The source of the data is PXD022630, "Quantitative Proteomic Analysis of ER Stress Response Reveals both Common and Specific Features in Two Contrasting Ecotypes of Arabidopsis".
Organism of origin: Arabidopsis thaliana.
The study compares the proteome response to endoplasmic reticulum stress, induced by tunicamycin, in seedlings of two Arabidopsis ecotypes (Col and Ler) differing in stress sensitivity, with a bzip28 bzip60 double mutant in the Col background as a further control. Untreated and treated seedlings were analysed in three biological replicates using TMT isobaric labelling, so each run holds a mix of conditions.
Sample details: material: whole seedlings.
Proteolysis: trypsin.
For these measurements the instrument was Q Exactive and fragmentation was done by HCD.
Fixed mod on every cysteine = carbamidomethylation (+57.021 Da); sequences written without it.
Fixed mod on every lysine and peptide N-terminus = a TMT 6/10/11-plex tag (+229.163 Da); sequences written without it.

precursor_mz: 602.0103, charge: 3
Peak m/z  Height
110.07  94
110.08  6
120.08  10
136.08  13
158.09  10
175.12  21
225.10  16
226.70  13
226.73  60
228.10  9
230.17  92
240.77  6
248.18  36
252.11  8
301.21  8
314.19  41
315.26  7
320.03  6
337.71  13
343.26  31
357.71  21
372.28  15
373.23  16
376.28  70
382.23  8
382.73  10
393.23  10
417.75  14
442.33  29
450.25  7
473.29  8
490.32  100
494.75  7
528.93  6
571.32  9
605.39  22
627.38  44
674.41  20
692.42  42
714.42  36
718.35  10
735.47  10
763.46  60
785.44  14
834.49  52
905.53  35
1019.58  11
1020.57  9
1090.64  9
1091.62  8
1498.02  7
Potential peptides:
* LVYSAAANASHNK: fairly high
Formula: C74[13C]8H132N20[15N]2O23
Monoisotopic mass: 1803.0045 Da
Precursor error: +2.5 ppm
Explained intensity: 74%
Backbone bonds with an ion: 12 of 12
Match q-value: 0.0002
Protein match: Large ribosomal subunit protein uL22c (rpl22, P56795)
Location: 60-72
Species: Arabidopsis thaliana
Precursor neutral mass: 1803.009 Da
Marked peaks:
110.07 Imm-H
136.08 Imm-Y
225.10 SH internal
230.17 whole tag
252.11 HN internal
314.19 y3(2+)
315.26 a1
343.26 b1
357.71 y4(2+)
376.28 y1
393.23 y5(2+)
442.33 b2
450.25 y6(2+)
473.29 y2-NH3
490.32 y2
605.39 b3
627.38 y3
674.41 b4-H2O
692.42 b4
714.42 y4
735.47 a5
763.46 b5
785.44 y5
834.49 b6
905.53 b7
1019.58 b8
1020.57 b8 13C